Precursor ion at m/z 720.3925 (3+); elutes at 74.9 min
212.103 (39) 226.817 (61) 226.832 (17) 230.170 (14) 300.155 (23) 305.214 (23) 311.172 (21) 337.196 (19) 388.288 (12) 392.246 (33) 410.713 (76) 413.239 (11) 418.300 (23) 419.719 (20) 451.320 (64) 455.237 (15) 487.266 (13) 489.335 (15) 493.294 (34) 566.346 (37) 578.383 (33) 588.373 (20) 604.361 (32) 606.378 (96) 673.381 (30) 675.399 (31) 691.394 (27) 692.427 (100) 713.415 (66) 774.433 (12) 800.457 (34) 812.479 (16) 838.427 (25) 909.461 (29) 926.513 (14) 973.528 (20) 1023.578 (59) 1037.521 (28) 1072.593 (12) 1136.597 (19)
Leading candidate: [+304.2071]-LADSM[+15.9949]AQVPNVFDK[+304.2071] (confident)
PTMs: a TMTpro tag on the N-terminus, oxidation on M5 and a TMTpro tag on K14
Elemental formula: C83[13C]14H157N19[15N]4O29S
Bond coverage: 12 of 13
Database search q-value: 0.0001
Taxon: Bdellovibrio bacteriovorus
Precursor neutral mass: 2158.156 Da
Interpreted peaks:
212.103 (39) [?] 226.817 (61) [?] 226.832 (17) [?] 230.170 (14) [?] 300.155 (23) [?] 305.214 (23) [intact tag] 311.172 (21) [int VPN] 337.196 (19) [?] 388.288 (12) [?] 392.246 (33) [?] 410.713 (76) [?] 413.239 (11) [?] 418.300 (23) [b1] 419.719 (20) [?] 451.320 (64) [y1] 455.237 (15) [?] 487.266 (13) [?] 489.335 (15) [b2] 493.294 (34) [?] 566.346 (37) [y2] 578.383 (33) [?] 588.373 (20) [?] 604.361 (32) [b3] 606.378 (96) [?] 673.381 (30) [b4-18] 675.399 (31) [?] 691.394 (27) [b4] 692.427 (100) [?] 713.415 (66) [y3] 774.433 (12) [b5-64] 800.457 (34) [?] 812.479 (16) [y4] 838.427 (25) [b5] 909.461 (29) [b6] 926.513 (14) [?] 973.528 (20) [b7-64] 1023.578 (59) [y6] 1037.521 (28) [b7] 1072.593 (12) [b8-64] 1136.597 (19) [b8]

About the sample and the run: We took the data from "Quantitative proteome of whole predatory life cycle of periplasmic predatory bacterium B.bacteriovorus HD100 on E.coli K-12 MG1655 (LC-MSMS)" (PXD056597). Derived from Bdellovibrio bacteriovorus HD100. Protease used: trypsin. The instrument used was Orbitrap Fusion Lumos.